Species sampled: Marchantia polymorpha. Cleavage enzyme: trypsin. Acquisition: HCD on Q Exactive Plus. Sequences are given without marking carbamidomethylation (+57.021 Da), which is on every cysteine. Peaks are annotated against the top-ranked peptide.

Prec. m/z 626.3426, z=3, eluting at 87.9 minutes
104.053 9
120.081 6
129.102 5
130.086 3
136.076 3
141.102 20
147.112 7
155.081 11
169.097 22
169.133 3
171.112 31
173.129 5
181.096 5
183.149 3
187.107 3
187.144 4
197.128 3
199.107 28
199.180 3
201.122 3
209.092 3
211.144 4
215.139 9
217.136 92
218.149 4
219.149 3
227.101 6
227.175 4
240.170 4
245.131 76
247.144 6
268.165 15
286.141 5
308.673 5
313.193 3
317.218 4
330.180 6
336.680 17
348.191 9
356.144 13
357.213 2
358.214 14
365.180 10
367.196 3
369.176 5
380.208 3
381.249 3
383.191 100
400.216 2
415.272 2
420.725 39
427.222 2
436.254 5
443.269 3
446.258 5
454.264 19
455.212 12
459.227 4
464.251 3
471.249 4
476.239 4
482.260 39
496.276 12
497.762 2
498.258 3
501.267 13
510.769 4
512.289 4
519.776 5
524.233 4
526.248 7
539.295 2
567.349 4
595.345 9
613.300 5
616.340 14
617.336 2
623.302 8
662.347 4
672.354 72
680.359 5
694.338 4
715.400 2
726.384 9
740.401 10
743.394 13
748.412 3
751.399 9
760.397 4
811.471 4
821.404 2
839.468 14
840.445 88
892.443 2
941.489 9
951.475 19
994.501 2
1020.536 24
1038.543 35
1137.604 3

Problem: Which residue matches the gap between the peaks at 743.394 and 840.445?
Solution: Gap of 97.051 observed, consistent with residue mass 97.053 for proline (P).

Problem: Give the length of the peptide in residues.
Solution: It contains 18 residues.

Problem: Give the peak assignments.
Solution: int PGLD at 383.191; a2 at 217.136; y8 at 840.445; b2 at 245.131; y6 at 672.354; y8²⁺ at 420.725; int PGLDV at 482.260; y10 at 1038.543; int GL at 171.112; int PT at 199.107; y10-H2O at 1020.536; int PA at 169.097; int PA-CO at 141.102; y6²⁺ at 336.680; int LPG at 268.165; b3 at 358.214; b8 at 839.468; y7 at 743.394; int PEE at 356.144; int PEEV at 455.212; int PG at 155.081; b7 at 740.401; imm(M) at 104.053; y9 at 941.489; y15-H2O²⁺ at 751.399; int PAPEEV at 623.302; y1 at 147.112; int PEEVA at 526.248; int PE at 227.101; int GLD at 286.141; y4 at 446.258; y1-H2O at 129.102; y10²⁺ at 519.776; int PT-H2O at 181.096; y3 at 317.218; int PAPEE at 524.233; y2 at 218.149; b5 at 512.289; int IL at 227.175; int LP at 211.144; y10-H2O²⁺ at 510.769; a8 at 811.471; y9²⁺ at 471.249; y15²⁺ at 760.397; int PE-H2O at 209.092; int PTPA at 367.196; int VP at 197.128; int LP-CO at 183.149; int PTPAP at 464.251; y1-NH3 at 130.086; y11 at 1137.604; y2-NH3 at 201.122; int IL-CO at 199.180; int VP-CO at 169.133; int ILPG at 381.249

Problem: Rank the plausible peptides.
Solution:
1. MILPGLDVPTPAPEEVAK [99%]

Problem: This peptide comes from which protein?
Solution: Fructose-bisphosphate aldolase (AXG93_684s1190, A0A176W6T7), residues 309 to 326.

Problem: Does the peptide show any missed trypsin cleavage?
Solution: Zero missed sites.

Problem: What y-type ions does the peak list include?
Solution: y1, y2, y3, y4, y6, y7, y8, y9, y10, y11 and y15.